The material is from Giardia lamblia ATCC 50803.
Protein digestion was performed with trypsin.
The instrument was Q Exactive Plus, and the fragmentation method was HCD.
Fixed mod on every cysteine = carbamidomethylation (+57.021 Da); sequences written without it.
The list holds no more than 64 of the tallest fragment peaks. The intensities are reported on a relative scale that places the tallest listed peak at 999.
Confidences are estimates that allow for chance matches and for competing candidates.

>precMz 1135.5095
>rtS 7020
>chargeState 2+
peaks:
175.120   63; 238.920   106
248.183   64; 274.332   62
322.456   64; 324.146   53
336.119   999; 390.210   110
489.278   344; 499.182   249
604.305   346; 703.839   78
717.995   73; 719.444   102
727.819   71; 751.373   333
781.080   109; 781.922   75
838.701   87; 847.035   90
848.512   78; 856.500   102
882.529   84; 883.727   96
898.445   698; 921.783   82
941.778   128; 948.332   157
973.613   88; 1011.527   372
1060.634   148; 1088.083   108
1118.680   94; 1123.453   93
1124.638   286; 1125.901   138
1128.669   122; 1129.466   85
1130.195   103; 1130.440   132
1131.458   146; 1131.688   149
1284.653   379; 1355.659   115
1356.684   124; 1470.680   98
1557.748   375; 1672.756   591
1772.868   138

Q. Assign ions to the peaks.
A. 175.120 [y1] | 336.119 [b3] | 390.210 [y3] | 489.278 [y4] | 499.182 [b4] | 604.305 [y5] | 751.373 [y6] | 898.445 [y7] | 1011.527 [y8] | 1284.653 [y10] | 1557.748 [y13] | 1672.756 [y14]

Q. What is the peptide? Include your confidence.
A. DGYYVDSDACLLFFDVTNR 0.99

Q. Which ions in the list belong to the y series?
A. y1, y3, y4, y5, y6, y7, y8, y10, y13 and y14.

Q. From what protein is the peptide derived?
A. GTP-binding nuclear protein Ran (P38543, Giardia intestinalis), residues 79 to 97; number of other genes with the same peptide: 1.

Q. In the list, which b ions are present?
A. b3 and b4.

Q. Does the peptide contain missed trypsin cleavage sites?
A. No, none.